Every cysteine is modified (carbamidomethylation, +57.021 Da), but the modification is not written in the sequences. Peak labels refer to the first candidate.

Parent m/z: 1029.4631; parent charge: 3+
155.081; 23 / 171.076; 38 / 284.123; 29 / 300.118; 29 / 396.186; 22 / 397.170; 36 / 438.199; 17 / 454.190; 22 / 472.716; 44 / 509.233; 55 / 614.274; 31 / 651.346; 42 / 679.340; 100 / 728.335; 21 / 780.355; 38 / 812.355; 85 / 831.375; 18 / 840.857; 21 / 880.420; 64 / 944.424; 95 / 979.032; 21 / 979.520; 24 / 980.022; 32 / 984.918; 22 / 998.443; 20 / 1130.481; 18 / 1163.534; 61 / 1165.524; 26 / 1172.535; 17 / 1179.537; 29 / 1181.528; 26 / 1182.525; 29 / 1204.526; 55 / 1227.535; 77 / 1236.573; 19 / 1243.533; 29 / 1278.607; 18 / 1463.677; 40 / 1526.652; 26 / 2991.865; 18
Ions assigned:
  831.375 y9
  944.424 y10 +P[Oxidation]
  472.716 y10^2
  1130.481 y12 +GE
  1227.535 y13 +P
  614.274 y13^2
  1526.652 y16 +P[Oxidation]GE
  812.355 y17^2 +P
  840.857 y18^2 +G
  1204.526 y25^2
  679.340 b8
  1278.607 b14
  1463.677 b16 +QG
  651.346 a8
  155.081 internal-GP
  171.076 internal-P[Oxidation]G
  284.123 internal-GEP
  300.118 internal-P[Oxidation]GE
  396.186 internal-P[Oxidation]GPQ
  397.170 internal-PP[Oxidation]GE
  438.199 internal-P[Oxidation]GPP[Oxidation]G
  454.190 internal-P[Oxidation]GEPG
  509.233 internal-P[Oxidation]GPP[Oxidation]GA
Suggested sequence: GLP[Oxidation]GPP[Oxidation]GAP[Oxidation]GPQGFQGPP[Oxidation]GEPGEP[Oxidation]GGSGP[Oxidation]MGPR
P(correct): 0.30
Observed mass: 3085.367 Da

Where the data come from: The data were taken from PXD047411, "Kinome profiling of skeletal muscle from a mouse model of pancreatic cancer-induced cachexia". The sample was taken from Mus musculus. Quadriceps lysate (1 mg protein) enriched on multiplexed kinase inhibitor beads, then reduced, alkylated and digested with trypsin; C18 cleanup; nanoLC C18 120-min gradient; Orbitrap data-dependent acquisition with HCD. Conditions of this sample: strain: C57BL/6J; material: quadriceps muscle; extract: multiplexed kinase inhibitor bead enrichment. enzyme=trypsin. Mass spectrometer: Q Exactive HF. Fragmentation method: HCD.